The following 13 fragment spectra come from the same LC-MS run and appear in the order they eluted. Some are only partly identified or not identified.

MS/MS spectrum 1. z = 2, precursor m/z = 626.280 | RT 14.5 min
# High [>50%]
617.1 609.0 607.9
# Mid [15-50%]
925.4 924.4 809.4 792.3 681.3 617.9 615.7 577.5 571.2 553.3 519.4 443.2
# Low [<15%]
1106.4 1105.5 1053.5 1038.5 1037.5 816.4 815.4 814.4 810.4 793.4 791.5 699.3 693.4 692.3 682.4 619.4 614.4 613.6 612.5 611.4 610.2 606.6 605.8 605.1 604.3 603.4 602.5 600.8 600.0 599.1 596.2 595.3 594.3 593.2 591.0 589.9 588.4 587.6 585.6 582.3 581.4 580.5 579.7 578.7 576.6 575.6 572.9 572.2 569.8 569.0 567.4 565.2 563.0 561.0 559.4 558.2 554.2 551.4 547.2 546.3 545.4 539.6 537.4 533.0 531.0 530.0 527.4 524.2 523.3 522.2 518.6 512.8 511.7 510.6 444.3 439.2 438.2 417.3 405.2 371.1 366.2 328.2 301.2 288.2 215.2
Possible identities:
1) VDIDQGADM(+31.99)QK (90%)
Peaks accounted for: {"438.2": "y3", "553.3": "y4", "681.3": "y6", "809.4": "y7", "924.4": "y8", "1037.5": "y9", "519.4": "y9 2+", "215.2": "b2", "328.2": "b3", "443.2": "b4", "571.2": "b5", "699.3": "b7", "814.4": "b8", "1105.5": "b10", "792.3": "y7-NH3", "610.2": "b6-H2O", "617.1": "parent-H2O 2+", "439.2": "y3 isotope", "444.3": "b4 isotope", "572.2": "b5 isotope", "793.4": "y7-NH3 isotope", "810.4": "y7 isotope", "815.4": "b8 isotope", "925.4": "y8 isotope", "1038.5": "y9 isotope", "1106.4": "b10 isotope"}

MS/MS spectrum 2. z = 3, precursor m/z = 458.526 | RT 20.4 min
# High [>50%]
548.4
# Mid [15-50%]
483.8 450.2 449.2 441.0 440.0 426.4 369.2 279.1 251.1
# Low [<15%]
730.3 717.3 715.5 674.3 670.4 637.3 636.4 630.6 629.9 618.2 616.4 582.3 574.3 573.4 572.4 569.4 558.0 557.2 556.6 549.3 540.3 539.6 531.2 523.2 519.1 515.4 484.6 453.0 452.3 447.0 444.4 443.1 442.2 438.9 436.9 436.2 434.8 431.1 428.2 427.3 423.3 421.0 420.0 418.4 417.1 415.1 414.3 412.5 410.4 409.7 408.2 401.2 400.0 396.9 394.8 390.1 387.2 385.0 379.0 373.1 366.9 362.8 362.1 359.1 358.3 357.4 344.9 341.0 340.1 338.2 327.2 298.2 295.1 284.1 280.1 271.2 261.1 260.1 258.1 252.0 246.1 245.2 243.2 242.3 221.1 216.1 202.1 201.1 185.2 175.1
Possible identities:
1) DYEDLREDM(+31.99)R (90%)
Peaks accounted for: {"175.1": "y1", "338.2": "y2", "582.3": "y4", "426.4": "y6 2+", "483.8": "y7 2+", "548.4": "y8 2+", "279.1": "b2", "408.2": "b3", "523.2": "b4", "636.4": "b5", "452.3": "b7-H2O 2+", "251.1": "a2"}

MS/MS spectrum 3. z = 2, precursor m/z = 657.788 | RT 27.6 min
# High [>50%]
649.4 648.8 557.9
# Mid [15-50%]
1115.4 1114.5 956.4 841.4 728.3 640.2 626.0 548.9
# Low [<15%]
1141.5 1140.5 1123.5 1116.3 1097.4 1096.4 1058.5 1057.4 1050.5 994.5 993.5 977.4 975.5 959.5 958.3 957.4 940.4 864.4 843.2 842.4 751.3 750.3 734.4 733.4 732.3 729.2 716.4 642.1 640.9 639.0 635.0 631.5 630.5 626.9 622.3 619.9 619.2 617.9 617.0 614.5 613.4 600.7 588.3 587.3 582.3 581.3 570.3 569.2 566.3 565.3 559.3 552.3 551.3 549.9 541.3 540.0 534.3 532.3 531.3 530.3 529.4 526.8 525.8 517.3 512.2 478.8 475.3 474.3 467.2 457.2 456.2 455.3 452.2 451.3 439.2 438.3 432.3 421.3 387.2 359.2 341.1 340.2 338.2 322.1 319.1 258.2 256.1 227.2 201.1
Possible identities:
1) SLGTDLM(+31.99)NEM(+15.99)R (90%)
Peaks accounted for: {"322.1": "y2", "451.3": "y3", "565.3": "y4", "728.3": "y5", "841.4": "y6", "956.4": "y7", "478.8": "y7 2+", "1057.4": "y8", "529.4": "y8 2+", "1114.5": "y9", "557.9": "y9 2+", "614.5": "y10 2+", "201.1": "b2", "258.2": "b3", "359.2": "b4", "474.3": "b5", "587.3": "b6", "750.3": "b7", "993.5": "b9", "1140.5": "b10", "1096.4": "y9-H2O", "548.9": "y9-H2O 2+", "569.2": "b6-H2O", "732.3": "b7-H2O", "559.3": "a6", "648.8": "parent-H2O 2+", "452.2": "y3 isotope", "475.3": "b5 isotope", "566.3": "y4 isotope", "570.3": "b6-H2O isotope", "588.3": "b6 isotope", "729.2": "y5 isotope", "733.4": "b7-H2O isotope", "751.3": "b7 isotope", "842.4": "y6 isotope", "957.4": "y7 isotope", "994.5": "b9 isotope", "1058.5": "y8 isotope", "1115.4": "y9 isotope", "1141.5": "b10 isotope"}

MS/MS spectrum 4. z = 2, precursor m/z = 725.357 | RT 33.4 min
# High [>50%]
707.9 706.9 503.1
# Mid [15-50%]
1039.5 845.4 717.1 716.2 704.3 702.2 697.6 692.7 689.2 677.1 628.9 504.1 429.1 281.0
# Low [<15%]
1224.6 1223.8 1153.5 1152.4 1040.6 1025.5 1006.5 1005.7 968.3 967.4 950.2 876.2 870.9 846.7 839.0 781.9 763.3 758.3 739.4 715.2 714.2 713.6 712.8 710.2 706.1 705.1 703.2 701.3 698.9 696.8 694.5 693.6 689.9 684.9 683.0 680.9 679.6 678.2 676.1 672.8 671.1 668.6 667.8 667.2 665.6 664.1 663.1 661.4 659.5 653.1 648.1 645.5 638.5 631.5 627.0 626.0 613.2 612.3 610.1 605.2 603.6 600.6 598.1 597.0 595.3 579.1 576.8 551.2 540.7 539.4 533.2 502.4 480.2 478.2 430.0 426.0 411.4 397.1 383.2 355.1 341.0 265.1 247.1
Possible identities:
1) IIALGHSGFEM(+31.99)DK (85%)
Peaks accounted for: {"701.3": "y5", "758.3": "y6", "845.4": "y7", "1039.5": "y9", "1152.4": "y10", "612.3": "y11 2+", "411.4": "b4", "1025.5": "b10", "383.2": "a4", "1040.6": "y9 isotope"}

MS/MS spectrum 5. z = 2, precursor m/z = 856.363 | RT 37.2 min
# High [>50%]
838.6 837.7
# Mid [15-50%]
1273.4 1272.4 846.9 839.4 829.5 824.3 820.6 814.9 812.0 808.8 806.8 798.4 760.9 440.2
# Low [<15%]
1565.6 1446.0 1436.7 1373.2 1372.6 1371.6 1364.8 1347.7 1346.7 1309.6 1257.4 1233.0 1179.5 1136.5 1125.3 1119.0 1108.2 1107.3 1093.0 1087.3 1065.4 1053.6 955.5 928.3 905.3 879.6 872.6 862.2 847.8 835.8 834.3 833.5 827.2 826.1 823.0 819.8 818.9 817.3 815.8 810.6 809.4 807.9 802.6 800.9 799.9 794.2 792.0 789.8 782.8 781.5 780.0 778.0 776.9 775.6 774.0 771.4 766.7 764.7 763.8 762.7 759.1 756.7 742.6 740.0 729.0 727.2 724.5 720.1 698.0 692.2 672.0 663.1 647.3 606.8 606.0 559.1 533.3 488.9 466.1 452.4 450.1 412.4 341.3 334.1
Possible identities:
1) NILVSDM(+31.99)EMNEQQE (30%)
2) NILVSDMEM(+31.99)NEQQE (10%)
These differ only in where the modification sits.
Peaks accounted for for the leading candidate: {"533.3": "y4", "647.3": "y5", "1272.4": "y10", "1371.6": "y11", "341.3": "b3", "440.2": "b4", "1065.4": "b9", "1179.5": "b10", "1436.7": "b12", "846.9": "parent-H2O 2+", "1372.6": "y11 isotope"}

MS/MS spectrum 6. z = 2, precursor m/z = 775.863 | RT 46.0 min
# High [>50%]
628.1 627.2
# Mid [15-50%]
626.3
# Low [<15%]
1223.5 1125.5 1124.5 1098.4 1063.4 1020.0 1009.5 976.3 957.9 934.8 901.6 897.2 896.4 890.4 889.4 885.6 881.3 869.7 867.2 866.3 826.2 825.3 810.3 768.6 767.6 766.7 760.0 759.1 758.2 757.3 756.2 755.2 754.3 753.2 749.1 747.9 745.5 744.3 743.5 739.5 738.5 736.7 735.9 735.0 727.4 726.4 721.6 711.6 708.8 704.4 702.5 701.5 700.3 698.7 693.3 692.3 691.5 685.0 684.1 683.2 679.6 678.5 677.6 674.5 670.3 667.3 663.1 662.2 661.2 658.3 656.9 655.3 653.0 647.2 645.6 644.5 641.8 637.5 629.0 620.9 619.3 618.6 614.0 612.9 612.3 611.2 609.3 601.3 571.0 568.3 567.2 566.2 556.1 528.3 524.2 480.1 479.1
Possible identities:
1) EVVVDLAM(+31.99)PM(+15.99)ADGR (40%)
Peaks accounted for: {"662.2": "y6", "825.3": "y7", "896.4": "y8", "1009.5": "y9", "1124.5": "y10", "655.3": "b6", "726.4": "b7", "889.4": "b8", "702.5": "y13-H2O 2+", "524.2": "b5-H2O", "766.7": "parent-H2O 2+", "663.1": "y6 isotope", "727.4": "b7 isotope", "826.2": "y7 isotope", "890.4": "b8 isotope", "897.2": "y8 isotope", "1125.5": "y10 isotope"}

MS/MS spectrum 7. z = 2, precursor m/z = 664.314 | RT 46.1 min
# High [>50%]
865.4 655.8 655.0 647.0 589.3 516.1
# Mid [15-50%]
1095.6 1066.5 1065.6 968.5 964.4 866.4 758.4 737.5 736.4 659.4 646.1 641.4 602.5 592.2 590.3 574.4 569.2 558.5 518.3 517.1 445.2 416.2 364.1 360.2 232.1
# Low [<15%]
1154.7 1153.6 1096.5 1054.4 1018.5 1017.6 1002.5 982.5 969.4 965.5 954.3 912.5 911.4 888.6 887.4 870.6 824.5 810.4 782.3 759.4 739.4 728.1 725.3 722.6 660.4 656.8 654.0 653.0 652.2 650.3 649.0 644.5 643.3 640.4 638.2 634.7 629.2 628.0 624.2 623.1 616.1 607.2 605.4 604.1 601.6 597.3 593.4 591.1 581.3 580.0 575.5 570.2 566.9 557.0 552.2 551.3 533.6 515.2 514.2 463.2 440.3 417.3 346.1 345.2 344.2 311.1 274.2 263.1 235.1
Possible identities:
1) M(+31.99)VTVEFADEVR (85%)
Peaks accounted for: {"274.2": "y2", "518.3": "y4", "589.3": "y5", "736.4": "y6", "865.4": "y7", "964.4": "y8", "1065.6": "y9", "263.1": "b2", "364.1": "b3", "463.2": "b4", "592.2": "b5", "739.4": "b6", "810.4": "b7", "1054.4": "b9", "1153.6": "b10", "346.1": "b3-H2O", "445.2": "b4-H2O", "235.1": "a2", "655.0": "parent-H2O 2+", "593.4": "b5 isotope", "737.5": "y6 isotope", "866.4": "y7 isotope", "965.5": "y8 isotope", "1066.5": "y9 isotope", "1154.7": "b10 isotope"}

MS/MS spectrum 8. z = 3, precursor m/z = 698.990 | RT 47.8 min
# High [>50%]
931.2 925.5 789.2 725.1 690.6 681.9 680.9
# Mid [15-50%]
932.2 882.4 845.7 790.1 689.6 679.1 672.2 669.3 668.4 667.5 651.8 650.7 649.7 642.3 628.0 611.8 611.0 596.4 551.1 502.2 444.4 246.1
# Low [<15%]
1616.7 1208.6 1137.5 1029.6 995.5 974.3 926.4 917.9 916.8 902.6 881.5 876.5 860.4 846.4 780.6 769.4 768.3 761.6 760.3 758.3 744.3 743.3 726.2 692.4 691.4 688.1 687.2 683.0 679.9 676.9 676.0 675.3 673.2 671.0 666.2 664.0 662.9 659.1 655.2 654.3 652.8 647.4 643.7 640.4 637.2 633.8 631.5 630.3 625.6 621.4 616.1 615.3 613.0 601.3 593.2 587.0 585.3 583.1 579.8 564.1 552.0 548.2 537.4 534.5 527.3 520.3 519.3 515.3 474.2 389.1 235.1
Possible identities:
1) AM(+31.99)GNLQIDFADPSRADDAR (90%)
Peaks accounted for: {"246.1": "y2", "444.4": "y8 2+", "537.4": "y10 2+", "611.0": "y11 2+", "668.4": "y12 2+", "725.1": "y13 2+", "789.2": "y14 2+", "845.7": "y15 2+", "564.1": "y15 3+", "902.6": "y16 2+", "931.2": "y17 2+", "235.1": "b2", "519.3": "b5", "647.4": "b6", "760.3": "b7", "1208.6": "b11", "925.5": "b17 2+", "389.1": "b4-NH3", "630.3": "b6-NH3", "743.3": "b7-NH3", "502.2": "b5-NH3 or y9 2+"}

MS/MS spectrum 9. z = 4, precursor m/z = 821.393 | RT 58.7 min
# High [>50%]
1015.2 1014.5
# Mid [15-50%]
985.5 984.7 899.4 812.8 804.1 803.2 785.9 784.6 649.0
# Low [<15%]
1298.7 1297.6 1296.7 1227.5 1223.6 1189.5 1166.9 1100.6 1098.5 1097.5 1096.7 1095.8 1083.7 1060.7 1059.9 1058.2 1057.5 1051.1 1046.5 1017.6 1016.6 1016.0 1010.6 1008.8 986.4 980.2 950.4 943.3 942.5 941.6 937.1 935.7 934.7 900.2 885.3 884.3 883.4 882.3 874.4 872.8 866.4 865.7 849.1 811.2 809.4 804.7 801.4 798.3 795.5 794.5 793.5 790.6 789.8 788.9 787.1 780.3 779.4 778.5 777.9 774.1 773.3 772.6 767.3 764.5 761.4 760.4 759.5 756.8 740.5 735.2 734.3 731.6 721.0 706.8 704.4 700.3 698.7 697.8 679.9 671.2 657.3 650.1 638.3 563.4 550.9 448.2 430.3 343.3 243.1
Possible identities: unidentified

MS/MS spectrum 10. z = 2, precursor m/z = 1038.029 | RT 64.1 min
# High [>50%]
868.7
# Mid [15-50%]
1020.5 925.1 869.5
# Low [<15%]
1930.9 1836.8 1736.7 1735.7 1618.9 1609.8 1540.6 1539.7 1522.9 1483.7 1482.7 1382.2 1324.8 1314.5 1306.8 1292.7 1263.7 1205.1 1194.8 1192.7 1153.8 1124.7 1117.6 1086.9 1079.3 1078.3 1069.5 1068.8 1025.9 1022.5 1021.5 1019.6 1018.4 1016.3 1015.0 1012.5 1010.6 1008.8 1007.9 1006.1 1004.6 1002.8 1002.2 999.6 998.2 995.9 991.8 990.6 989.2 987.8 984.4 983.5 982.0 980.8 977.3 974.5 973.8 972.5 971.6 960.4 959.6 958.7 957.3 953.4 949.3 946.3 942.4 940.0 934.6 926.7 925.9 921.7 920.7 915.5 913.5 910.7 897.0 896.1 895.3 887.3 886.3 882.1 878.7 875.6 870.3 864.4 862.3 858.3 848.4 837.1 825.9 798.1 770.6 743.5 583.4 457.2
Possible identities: unassigned

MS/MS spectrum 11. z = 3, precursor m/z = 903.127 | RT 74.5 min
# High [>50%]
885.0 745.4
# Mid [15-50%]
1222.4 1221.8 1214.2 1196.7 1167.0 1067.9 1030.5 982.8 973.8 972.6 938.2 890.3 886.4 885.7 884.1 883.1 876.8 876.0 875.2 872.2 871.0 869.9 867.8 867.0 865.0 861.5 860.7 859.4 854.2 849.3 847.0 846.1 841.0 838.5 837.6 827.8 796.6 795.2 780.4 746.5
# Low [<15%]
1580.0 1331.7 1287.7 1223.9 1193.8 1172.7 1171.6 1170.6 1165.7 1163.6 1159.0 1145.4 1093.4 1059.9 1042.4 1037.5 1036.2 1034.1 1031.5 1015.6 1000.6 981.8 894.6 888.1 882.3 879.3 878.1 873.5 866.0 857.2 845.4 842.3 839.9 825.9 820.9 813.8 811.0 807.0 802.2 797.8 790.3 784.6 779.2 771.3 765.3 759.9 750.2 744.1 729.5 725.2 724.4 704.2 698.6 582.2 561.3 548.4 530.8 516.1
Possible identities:
1) SM(+31.99)IASTAITVHYLDLSLNPSGEVTR (35%)
Peaks accounted for: {"561.3": "y5", "745.4": "y7", "859.4": "y8", "972.6": "y9", "1287.7": "y12", "1030.5": "b19 2+", "1172.7": "y11 or y22 2+"}

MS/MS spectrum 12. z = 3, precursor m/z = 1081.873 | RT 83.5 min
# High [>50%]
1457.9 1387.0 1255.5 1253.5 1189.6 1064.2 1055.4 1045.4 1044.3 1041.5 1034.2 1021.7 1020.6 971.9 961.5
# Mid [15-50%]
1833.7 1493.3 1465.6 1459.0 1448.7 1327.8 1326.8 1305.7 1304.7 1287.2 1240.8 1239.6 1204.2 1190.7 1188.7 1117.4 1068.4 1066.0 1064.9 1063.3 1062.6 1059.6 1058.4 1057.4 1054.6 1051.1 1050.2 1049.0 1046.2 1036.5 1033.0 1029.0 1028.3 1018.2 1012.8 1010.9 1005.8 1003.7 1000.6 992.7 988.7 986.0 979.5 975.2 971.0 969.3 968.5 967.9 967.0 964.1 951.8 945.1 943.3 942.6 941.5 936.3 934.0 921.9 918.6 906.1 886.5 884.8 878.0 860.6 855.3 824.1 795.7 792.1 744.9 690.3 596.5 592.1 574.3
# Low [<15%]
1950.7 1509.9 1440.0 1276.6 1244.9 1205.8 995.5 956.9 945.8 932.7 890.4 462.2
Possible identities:
1) SELSGNFEQVIVGM(+31.99)MTPTVLYDVQELRR (30%)
2) SELSGNFEQVIVGMM(+31.99)TPTVLYDVQELRR (10%)
These differ only in where the modification sits.
Peaks accounted for for the leading candidate: {"596.5": "y9 2+", "744.9": "y12 2+", "795.7": "y13 2+", "942.6": "y15 2+", "971.0": "y16 2+", "1020.6": "y17 2+", "1255.5": "y21 2+", "886.5": "y22 3+", "943.3": "y24 3+", "1457.9": "y25 2+", "968.5": "b18-H2O 2+", "1018.2": "b19-H2O 2+"}

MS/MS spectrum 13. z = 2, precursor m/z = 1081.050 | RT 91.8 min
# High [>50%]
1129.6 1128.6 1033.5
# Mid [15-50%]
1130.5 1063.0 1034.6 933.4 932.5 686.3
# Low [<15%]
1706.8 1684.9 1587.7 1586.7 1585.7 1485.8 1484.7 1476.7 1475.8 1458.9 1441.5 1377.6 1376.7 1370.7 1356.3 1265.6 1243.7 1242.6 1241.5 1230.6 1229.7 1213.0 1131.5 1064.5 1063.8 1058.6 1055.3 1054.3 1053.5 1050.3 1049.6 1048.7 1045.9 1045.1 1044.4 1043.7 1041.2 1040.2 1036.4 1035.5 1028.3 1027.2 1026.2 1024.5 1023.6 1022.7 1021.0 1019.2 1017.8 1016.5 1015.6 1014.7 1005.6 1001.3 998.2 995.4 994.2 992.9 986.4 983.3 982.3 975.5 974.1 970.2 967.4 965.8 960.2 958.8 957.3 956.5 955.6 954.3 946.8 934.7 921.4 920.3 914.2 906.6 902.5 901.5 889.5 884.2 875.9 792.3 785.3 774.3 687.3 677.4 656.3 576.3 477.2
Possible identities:
1) DVYVVTDQIPVFVTM(+31.99)FQK (85%)
Peaks accounted for: {"686.3": "y5", "932.5": "y7", "1128.6": "y9", "1241.5": "y10", "1484.7": "y12", "1585.7": "y13", "1684.9": "y14", "477.2": "b4", "576.3": "b5", "677.4": "b6", "792.3": "b7", "920.3": "b8", "1033.5": "b9", "1229.7": "b11", "1376.7": "b12", "1475.8": "b13", "774.3": "b7-H2O", "687.3": "y5 isotope", "933.4": "y7 isotope", "1034.6": "b9 isotope", "1129.6": "y9 isotope", "1242.6": "y10 isotope", "1377.6": "b12 isotope", "1476.7": "b13 isotope", "1485.8": "y12 isotope", "1586.7": "y13 isotope"}

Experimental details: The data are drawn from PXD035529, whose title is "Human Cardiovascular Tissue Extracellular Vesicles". Sample details: organism: Homo sapiens; material: carotid artery tissue extracellular vesicles. Cleavage enzyme: trypsin. Fragment spectra were generated by CID and measured on Orbitrap Fusion Lumos. Fragment masses are of low resolution, good to about 0.5 m/z.